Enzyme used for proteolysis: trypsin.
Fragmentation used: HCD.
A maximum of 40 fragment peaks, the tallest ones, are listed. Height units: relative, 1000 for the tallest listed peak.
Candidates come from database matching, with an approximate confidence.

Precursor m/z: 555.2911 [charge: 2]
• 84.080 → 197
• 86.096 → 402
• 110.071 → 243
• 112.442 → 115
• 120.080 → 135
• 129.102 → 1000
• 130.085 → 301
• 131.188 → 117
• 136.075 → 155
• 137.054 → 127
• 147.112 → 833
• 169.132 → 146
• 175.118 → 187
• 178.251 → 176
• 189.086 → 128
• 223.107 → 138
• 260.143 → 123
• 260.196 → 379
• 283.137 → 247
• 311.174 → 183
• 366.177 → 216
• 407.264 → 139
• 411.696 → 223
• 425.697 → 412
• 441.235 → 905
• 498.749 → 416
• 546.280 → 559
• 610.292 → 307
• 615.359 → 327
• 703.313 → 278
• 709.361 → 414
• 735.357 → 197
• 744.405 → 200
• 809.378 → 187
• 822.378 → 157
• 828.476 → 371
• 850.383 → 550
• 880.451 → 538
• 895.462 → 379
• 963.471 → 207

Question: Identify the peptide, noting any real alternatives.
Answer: LDHEHAFIK - very strong

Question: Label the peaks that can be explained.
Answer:
84.08  imm. K-NH3
86.10  imm. L/I
110.07  imm. H
120.08  imm. F
129.10  y1-H2O
130.09  y1-NH3
147.11  y1
260.20  y2
366.18  b3
407.26  y3
425.70  b7^2
441.24  y7^2
498.75  y8^2
546.28  prec-H2O^2
615.36  y5
703.31  b6
744.41  y6
850.38  b7
963.47  b8

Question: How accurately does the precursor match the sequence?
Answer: The m/z should be 555.2905 in theory, so the error is +1.0 ppm.

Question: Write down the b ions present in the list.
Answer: b3, b6, b7 and b8.

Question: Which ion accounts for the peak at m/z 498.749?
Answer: m/z 498.749 is labelled y8^2, which refers to the last 8 residues (DHEHAFIK), charge 2+.

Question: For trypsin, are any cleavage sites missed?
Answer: No.